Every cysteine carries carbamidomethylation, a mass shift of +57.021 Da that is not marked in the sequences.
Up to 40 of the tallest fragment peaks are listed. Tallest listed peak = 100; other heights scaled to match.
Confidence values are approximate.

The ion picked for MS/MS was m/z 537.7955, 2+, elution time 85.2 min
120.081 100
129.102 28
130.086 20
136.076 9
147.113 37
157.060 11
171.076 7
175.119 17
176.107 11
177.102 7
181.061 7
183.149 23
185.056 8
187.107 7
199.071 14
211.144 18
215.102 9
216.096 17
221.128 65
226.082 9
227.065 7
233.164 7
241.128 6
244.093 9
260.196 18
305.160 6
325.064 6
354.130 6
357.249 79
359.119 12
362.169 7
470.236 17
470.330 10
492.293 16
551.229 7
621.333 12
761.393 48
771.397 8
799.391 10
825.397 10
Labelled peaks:
  147.11 y1 +K
  260.20 y2 +L
  357.25 y3 +P
  470.33 y4 +I
  244.09 b2 +NE
  359.12 b3 +D
  129.10 y1-H2O
  130.09 y1-NH3
  226.08 b2-H2O
  227.07 b2-NH3
  216.10 a2
  183.15 int(IP-CO)
  187.11 int(DV-CO)
  211.14 int(IP)
  215.10 int(DV)
  362.17 int(DVF)
  120.08 imm F
Potential peptides: {"NEDVFIPLK": "99%"}
Elemental formula: C50H79N11O15; Calculated monoisotopic mass: 1073.5757 Da; Precursor error: +0.7 ppm; Share of listed intensity explained: 57%; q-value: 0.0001; Source protein: N-acetylmuramoyl-L-alanine amidase AmiC (amiC, B4F2F4); Protein positions: 240-248

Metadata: The study covers Candida albicans and Proteus mirabilis HI4320. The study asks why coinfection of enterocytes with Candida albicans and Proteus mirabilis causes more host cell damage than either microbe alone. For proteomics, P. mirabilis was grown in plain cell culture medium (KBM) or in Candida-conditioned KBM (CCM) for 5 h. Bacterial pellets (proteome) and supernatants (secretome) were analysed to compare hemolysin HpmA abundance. The sample was digested using trypsin. Data were collected on Q Exactive HF.